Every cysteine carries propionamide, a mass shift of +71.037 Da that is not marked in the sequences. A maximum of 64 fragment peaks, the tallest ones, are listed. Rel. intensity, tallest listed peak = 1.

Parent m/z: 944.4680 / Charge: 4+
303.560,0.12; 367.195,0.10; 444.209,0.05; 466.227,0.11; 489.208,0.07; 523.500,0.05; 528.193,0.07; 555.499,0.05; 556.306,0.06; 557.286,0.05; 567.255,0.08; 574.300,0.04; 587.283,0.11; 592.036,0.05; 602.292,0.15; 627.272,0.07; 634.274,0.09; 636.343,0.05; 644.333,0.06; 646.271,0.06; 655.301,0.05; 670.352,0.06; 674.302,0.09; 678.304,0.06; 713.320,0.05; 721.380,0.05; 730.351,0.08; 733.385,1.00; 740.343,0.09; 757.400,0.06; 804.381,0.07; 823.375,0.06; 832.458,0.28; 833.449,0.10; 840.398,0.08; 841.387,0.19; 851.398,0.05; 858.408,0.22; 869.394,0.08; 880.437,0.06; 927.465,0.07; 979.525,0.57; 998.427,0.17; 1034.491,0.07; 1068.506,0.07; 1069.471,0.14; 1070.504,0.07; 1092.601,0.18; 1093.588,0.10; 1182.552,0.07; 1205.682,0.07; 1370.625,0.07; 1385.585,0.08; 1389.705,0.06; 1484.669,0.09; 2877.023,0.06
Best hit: TSWNIQQPGEDEVLEEALSTGGLDLIFVPGLGFDK (highly likely)
Modified residues: none
Matched intensity: 58%
Cleavages seen: 13 of 34
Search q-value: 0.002
Source protein: 5-formyltetrahydrofolate cyclo-ligase (MTHFS, Q1RMT3)
Location: 108-142
Precursor neutral mass: 3773.843 Da
Residues the ladder does not order: T1-N4, P8-E12, L14-D24, G30-L31, G32-K35
Fragment assignments: y4 466.23, y6 636.34, y7 733.39, y7++ 367.20, y8 832.46, y9 979.53, y10 1092.60, y11 1205.68, b4 489.21, b5 602.29, b6 730.35, b7 858.41, b12 1385.59, b13 1484.67, b6-NH3 713.32, b7-H2O 840.40, b7-NH3 841.39, a5 574.30, internal PGEDE 528.19, internal PGLGFD 587.28

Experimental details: The sample analysed here came from Bos taurus. Sample details: strain: German Holstein; material: kidney cortex and medulla; medium: total mixed ration, 15% crude protein. The proteins underwent trypsin digestion. The data come from Q Exactive HF.